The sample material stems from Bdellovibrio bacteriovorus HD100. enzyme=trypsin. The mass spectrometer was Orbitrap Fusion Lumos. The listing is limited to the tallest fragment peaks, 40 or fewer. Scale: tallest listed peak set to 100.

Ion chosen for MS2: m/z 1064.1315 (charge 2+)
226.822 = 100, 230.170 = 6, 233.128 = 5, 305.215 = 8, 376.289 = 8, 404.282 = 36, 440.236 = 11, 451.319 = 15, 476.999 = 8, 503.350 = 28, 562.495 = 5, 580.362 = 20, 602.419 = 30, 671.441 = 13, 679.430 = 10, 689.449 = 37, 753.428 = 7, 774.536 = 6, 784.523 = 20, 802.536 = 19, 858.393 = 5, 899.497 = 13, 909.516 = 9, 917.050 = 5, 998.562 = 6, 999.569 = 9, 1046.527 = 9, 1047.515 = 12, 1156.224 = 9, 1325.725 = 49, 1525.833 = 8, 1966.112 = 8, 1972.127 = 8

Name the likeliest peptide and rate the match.
[+304.2071]-VVVSLPYGVTEVEK[+304.2071] (confident)

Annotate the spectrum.
305.215: intact tag, 376.289: a1, 404.282: b1, 451.319: y1, 503.350: b2, 580.362: y2, 602.419: b3, 671.441: b4-H2O, 679.430: y3, 689.449: b4, 774.536: a5, 784.523: b5-H2O, 802.536: b5, 909.516: y5, 1325.725: y9, 1525.833: y11

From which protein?
Cell shape-determining protein MreB (mreB, Q6MMA0), residues 111 to 124.

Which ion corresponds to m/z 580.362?
The peak at m/z 580.362 is y2: the last 2 residues (EK), charge 1+.